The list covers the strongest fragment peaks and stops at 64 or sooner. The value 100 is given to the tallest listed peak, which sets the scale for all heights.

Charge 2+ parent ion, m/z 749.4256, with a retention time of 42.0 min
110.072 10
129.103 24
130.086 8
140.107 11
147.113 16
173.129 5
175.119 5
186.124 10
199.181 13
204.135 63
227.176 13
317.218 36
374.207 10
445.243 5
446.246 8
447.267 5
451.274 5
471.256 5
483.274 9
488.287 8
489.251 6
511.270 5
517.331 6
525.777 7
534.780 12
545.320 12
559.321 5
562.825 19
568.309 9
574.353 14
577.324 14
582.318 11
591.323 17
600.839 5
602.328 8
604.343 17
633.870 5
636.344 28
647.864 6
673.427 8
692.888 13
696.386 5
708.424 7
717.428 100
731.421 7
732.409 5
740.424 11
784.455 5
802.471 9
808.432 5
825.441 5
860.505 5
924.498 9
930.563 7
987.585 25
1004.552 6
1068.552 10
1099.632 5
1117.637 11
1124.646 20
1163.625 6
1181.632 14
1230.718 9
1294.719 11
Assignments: y1+ +K = 147.11, y2+ +G = 204.14, y3+ +I = 317.22, y5+ +SI = 517.33, y6+ +G = 574.35, y7+ +V = 673.43, y8+ +E = 802.47, y9+ +K = 930.56, y10+ +G = 987.59, y11+ +H = 1124.65, y11++ = 562.83, y12++ +M[Oxidation] = 636.34, y13++ +L = 692.89, b2+ +LL = 227.18, b4+ +M[Oxidation]H = 511.27, b6+ +GK = 696.39, b8+ +EV = 924.50, b10+ +GS = 1068.55, b10++ = 534.78, b11+ +I = 1181.63, b11++ = 591.32, b12+ +I = 1294.72, b12++ = 647.86, y1-H2O+ = 129.10, y1-NH3+ = 130.09, y2-H2O+ = 186.12, y8-H2O+ = 784.46, y12-CH4SO++ = 604.34, b8-CH4SO+ = 860.51, b10-CH4SO+ = 1004.55, b10-H2O++ = 525.78, b11-CH4SO+ = 1117.64, b11-H2O+ = 1163.63, b11-H2O++ = 582.32, b12-CH4SO+ = 1230.72, a2+ = 199.18, a4+ = 483.27, parent-CH4SO++ = 717.43, parent-H2O++ = 740.42, imm. H = 110.07
Best hit: LLM[Oxidation]HGKEVGSIIGK
ID confidence: 0.99
Also possible: none close
Mods: oxidation on M3
Formula: C66H116N18O19S
Precursor mass error: -1.2 ppm
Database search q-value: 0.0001
Stretches of unproven order: none

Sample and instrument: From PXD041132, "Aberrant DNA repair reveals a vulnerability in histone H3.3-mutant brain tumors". Organism: Homo sapiens. Conditions of this sample: strain: U2OS; material: cells (histone gel bands from total extract). The protein sample was treated with trypsin for digestion. Mass spectrometer: Q Exactive HF. Fragmentation method: HCD.